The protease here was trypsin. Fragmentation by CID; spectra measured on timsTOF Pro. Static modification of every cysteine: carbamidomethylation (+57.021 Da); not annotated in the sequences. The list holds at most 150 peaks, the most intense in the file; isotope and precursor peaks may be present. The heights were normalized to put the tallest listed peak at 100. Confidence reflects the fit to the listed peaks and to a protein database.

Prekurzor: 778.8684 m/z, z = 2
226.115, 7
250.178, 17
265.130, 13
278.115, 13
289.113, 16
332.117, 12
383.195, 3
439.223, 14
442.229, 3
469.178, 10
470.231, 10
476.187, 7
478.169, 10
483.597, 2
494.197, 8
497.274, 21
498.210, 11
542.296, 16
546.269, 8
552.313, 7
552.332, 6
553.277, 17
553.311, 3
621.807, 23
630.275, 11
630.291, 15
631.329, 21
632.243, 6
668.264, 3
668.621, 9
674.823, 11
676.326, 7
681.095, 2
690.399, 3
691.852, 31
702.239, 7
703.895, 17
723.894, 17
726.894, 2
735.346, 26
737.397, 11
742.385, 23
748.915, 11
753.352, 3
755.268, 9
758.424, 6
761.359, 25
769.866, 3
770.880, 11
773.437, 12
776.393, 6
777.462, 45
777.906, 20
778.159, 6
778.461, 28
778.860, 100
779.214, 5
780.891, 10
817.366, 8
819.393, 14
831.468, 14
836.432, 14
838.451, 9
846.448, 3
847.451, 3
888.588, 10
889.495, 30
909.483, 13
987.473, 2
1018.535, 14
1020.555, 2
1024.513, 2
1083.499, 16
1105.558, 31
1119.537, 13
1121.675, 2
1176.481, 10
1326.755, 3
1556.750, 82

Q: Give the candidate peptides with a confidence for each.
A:
#1 SSNYSELSHLYEK, probability 0.99

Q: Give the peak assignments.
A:
mz,ion
289.113,b3
439.223,y3
552.313,y4
553.277,y9^2
668.264,b6
735.346,y12^2
769.866,p-H2O^2
776.393,y6
889.495,y7
1018.535,y8
1105.558,y9